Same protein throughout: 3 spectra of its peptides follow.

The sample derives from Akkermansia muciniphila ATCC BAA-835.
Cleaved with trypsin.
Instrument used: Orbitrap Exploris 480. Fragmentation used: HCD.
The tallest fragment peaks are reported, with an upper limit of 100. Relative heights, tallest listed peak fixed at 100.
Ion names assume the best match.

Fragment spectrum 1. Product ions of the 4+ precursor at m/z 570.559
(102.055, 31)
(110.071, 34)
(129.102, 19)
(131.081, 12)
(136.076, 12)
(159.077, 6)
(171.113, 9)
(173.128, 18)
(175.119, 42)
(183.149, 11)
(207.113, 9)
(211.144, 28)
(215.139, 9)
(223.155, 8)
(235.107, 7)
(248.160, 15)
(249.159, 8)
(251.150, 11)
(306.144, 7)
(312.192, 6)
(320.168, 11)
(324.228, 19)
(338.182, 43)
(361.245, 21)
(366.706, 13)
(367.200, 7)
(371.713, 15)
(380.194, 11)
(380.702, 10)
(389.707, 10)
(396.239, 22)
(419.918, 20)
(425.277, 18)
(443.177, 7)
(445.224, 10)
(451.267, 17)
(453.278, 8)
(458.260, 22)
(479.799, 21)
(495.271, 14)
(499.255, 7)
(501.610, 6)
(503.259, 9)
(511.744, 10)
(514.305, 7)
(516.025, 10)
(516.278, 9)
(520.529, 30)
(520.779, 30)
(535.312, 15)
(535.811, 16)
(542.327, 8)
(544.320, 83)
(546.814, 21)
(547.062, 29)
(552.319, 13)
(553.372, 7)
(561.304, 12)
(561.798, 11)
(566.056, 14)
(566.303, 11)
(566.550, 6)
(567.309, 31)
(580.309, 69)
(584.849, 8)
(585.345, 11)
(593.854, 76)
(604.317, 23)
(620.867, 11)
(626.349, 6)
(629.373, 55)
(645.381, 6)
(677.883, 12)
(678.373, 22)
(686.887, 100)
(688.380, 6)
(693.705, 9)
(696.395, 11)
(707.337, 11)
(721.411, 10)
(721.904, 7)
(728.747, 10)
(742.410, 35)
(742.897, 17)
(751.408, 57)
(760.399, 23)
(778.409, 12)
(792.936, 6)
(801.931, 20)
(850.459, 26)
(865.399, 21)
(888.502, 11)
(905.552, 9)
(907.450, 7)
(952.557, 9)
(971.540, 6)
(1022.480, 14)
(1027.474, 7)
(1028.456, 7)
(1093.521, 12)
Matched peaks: 175.119 is y1+, 479.799 is y7++, 544.320 is y8++, 593.854 is y9++, 396.239 is y9+++, 629.373 is y10++, 419.918 is y10+++, 686.887 is y11++, 458.260 is y11+++, 751.408 is y12++, 801.931 is y13++, 850.459 is y14++, 567.309 is y14+++, 693.705 is y17+++, 520.529 is y17++++, 338.182 is b3+, 451.267 is b4+, 580.309 is b5+, 778.409 is b7+, 389.707 is b7++, 907.450 is b8+, 1022.480 is b9+, 511.744 is b9++, 1093.521 is b10+, 535.312 is y8-H2O++, 535.811 is y8-NH3++, 584.849 is y9-H2O++, 585.345 is y9-NH3++, 677.883 is y11-H2O++, 678.373 is y11-NH3++, 742.410 is y12-H2O++, 742.897 is y12-NH3++, 760.399 is b7-H2O+, 380.702 is b7-H2O++, 445.224 is b8-H2O++, 173.128 is a2+, 566.056 is prec-H2O++++, 566.303 is prec-NH3++++, 171.113 is internal AV, 215.139 is internal TL, 223.155 is internal LH-CO, 251.150 is internal LH, 380.194 is internal HIE, 443.177 is internal PTED, 102.055 is immonium E, 110.071 is immonium H, 520.779 is y17++++ iso1, 566.550 is prec-NH3++++ iso1
Call: SLHIEPTEDAVETLRKERR (firm)

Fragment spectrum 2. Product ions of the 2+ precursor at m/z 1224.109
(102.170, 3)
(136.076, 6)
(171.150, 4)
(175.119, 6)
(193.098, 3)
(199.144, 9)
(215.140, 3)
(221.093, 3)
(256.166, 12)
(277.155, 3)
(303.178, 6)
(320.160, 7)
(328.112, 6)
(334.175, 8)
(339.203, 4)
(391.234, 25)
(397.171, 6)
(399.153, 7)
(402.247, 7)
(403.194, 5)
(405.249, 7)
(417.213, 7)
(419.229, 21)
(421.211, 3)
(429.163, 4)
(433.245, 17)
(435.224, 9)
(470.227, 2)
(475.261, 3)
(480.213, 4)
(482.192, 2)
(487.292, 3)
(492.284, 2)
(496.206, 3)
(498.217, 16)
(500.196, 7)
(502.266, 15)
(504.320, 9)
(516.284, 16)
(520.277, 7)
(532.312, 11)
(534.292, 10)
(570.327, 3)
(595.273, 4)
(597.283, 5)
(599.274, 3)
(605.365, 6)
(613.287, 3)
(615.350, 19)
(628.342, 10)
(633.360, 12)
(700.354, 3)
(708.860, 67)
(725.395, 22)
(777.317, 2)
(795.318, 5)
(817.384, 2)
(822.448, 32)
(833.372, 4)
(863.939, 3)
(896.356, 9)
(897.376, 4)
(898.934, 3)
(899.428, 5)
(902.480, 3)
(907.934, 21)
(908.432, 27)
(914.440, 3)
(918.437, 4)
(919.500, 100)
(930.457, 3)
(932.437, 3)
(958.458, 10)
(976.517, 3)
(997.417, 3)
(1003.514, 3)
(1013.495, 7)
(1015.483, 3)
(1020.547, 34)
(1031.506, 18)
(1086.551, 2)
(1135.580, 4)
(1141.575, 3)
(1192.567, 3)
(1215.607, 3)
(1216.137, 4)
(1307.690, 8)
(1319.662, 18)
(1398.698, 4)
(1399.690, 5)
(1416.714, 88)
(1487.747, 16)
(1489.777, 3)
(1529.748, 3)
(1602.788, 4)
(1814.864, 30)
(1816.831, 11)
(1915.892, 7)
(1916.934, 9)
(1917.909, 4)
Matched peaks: 175.119 is y1+, 303.178 is y2+, 402.247 is y3+, 628.342 is y5+, 725.395 is y6+, 822.448 is y7+, 919.500 is y8+, 1020.547 is y9+, 1135.580 is y10+, 1319.662 is y12+, 1416.714 is y13+, 708.860 is y13++, 1487.747 is y14+, 1602.788 is y15+, 1814.864 is y17+, 907.934 is y17++, 1915.892 is y18+, 958.458 is y18++, 199.144 is b2+, 256.166 is b3+, 419.229 is b4+, 532.312 is b5+, 633.360 is b6+, 1031.506 is b10+, 1916.934 is b19+, 902.480 is y8-NH3+, 1003.514 is y9-NH3+, 1398.698 is y13-H2O+, 1399.690 is y13-NH3+, 700.354 is y13-NH3++, 898.934 is y17-H2O++, 899.428 is y17-NH3++, 615.350 is b6-H2O+, 1013.495 is b10-H2O+, 171.150 is a2+, 391.234 is a4+, 504.320 is a5+, 605.365 is a6+, 1215.607 is prec-NH3++, 193.098 is internal GY-CO, 215.140 is internal IT, 221.093 is internal GY, 277.155 is internal YI, 320.160 is internal VGY, 328.112 is internal PDD, 334.175 is internal GYI, 397.171 is internal PPSD, 399.153 is internal PDDA, 421.211 is internal PPPE, 429.163 is internal TPDD, 433.245 is internal VGYI, 435.224 is internal GYIT, 496.206 is internal PDDAP, 498.217 is internal PPSDT, 520.277 is internal PPPEV, 595.273 is internal PPSDTP, 136.076 is immonium Y, 908.432 is y17++ iso1
Call: VVGYITPDDAPPSDTPPPPEVQR (firm)

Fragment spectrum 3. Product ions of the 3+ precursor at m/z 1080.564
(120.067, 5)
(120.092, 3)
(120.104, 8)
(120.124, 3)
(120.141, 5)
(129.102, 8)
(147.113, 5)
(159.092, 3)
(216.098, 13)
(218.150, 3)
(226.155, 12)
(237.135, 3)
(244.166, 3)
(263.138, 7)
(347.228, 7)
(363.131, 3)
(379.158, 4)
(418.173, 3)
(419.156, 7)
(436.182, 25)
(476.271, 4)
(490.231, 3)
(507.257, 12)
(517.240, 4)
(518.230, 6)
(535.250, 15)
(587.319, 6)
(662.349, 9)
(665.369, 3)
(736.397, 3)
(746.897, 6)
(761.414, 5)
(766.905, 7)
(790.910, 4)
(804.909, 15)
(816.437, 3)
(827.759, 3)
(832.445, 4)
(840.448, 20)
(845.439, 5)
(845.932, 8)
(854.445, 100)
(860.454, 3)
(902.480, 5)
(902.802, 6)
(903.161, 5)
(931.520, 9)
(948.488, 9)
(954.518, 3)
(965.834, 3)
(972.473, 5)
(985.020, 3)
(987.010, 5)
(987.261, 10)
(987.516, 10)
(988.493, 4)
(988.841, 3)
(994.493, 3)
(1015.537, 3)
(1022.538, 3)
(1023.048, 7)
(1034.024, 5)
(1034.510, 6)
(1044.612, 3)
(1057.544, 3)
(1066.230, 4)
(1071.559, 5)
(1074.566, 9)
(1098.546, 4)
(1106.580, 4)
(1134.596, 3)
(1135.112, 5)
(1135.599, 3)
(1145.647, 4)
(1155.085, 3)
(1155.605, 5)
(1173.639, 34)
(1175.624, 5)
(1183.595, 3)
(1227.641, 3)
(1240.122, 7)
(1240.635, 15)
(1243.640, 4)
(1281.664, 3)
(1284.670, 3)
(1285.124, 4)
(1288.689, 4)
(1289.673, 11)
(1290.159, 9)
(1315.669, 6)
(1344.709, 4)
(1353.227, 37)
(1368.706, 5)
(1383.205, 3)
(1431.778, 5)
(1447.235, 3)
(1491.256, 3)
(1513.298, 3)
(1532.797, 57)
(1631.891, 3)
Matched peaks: 147.113 is y1+, 347.228 is y3+, 476.271 is y4+, 662.349 is y5+, 761.414 is y6+, 931.520 is y8+, 1044.612 is y9+, 1173.639 is y10+, 587.319 is y10++, 1288.689 is y11+, 1532.797 is y13+, 766.905 is y13++, 1631.891 is y14+, 816.437 is y14++, 1134.596 is y19++, 1240.635 is y21++, 1353.227 is y23++, 216.098 is b2+, 379.158 is b3+, 436.182 is b4+, 535.250 is b5+, 972.473 is b9+, 804.909 is b14++, 854.445 is b15++, 1034.024 is b18++, 1098.546 is b19++, 1155.085 is b20++, 1183.595 is b21++, 1240.122 is b22++, 1289.673 is b23++, 1447.235 is b25++, 129.102 is y1-H2O+, 1344.709 is y23-NH3++, 418.173 is b4-H2O+, 419.156 is b4-NH3+, 517.240 is b5-H2O+, 518.230 is b5-NH3+, 845.439 is b15-H2O++, 845.932 is b15-NH3++, 507.257 is a5+, 1074.566 is prec-H2O+++, 226.155 is internal PK, 237.135 is internal HV, 159.092 is immonium W
Call: TNYGVPKPDKNKEHVPFDEIGIVWESIK (firm)

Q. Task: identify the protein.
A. PA14 domain-containing protein (Amuc_1246, B2URI6).

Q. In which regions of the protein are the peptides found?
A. SLHIEPTEDAVETLRKERR (2-20), VVGYITPDDAPPSDTPPPPEVQR (56-78), TNYGVPKPDKNKEHVPFDEIGIVWESIK (388-415).

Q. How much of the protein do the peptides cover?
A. Covered: 70 of 415 residues = 17%.